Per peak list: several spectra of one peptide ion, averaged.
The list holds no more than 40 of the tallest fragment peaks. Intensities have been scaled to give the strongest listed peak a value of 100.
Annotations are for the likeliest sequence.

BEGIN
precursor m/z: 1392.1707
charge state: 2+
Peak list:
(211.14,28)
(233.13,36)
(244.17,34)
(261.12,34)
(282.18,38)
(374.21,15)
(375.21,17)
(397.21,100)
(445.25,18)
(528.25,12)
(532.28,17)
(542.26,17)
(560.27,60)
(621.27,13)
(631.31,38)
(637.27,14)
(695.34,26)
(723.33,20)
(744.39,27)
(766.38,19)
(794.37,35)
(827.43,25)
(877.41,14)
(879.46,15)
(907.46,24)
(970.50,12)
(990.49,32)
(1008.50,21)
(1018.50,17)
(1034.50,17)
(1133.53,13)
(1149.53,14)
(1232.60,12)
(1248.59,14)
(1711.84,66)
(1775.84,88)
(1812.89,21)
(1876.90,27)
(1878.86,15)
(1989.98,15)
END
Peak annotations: 244.17 y2, 375.21 y3, 637.27 y5, 1034.50 y9, 1149.53 y10, 1248.59 y11, 1775.84 y16, 1876.90 y17, 1989.98 y18, 261.12 b2, 374.21 b3, 445.25 b4, 560.27 b5, 723.33 b6, 794.37 b7, 907.46 b8, 1008.50 b9, 970.50 y9-CH4SO, 1711.84 y16-CH4SO, 1812.89 y17-CH4SO, 542.26 b5-H2O, 990.49 b9-H2O, 233.13 a2, 532.28 a5, 695.34 a6, 766.38 a7, 879.46 a8, 211.14 internal PL, 282.18 internal PLA, 397.21 internal PLAD, 528.25 internal PDMAI, 631.31 internal PLADYA
Peptide call: YPLADYALTPDMAIVDANLVM(ox)DMPK - 0.60; alternatively YPLADYALTPDM(ox)AIVDANLVMDMPK - 0.40
Protein's organism: Escherichia coli

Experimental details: Sample: Escherichia coli. The fragmentation method was HCD.